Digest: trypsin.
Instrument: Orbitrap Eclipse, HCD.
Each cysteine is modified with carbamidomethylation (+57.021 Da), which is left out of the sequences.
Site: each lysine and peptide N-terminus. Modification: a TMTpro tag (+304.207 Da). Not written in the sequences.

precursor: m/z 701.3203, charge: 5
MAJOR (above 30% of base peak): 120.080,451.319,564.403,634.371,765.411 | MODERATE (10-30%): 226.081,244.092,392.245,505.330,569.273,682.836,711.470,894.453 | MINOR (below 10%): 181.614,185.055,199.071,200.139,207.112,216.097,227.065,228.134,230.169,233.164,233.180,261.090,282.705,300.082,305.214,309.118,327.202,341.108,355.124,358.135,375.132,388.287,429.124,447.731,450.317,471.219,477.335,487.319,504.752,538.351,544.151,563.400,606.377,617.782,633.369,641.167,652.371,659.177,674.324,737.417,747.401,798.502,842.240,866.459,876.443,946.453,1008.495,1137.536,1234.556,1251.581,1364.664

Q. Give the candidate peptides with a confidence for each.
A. SLEMENENLVENGADS[+79.9663]DEDDNSFLK (highly likely, 95%)

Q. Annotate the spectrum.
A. 451.319 [y1]; 634.371 [b3]; 564.403 [y2]; 120.080 [imm. F]; 765.411 [b4]; 894.453 [b5]; 505.330 [b2]; 244.092 [internal EN]; 711.470 [y3]; 392.245 [b1]; 226.081 [internal EN-H2O]; 1008.495 [b6]; 1251.581 [b8]; 305.214 [intact tag]; 1137.536 [b7]; 358.135 [internal NEN]; 606.377 [a3]; 798.502 [y4]; 261.090 [internal EM]; 1234.556 [b8-NH3]; 282.705 [y2++]; 747.401 [b4-H2O]; 200.139 [internal NL-CO]; 866.459 [a5]; 1364.664 [b9]; 477.335 [a2]; 228.134 [internal NL]; 876.443 [b5-H2O]; 737.417 [a4]; 327.202 [internal NLV]; 487.319 [b2-H2O]; 216.097 [internal EN-CO]; 471.219 [internal NENL]; 375.132 [internal MEN]

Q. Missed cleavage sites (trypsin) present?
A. There are none.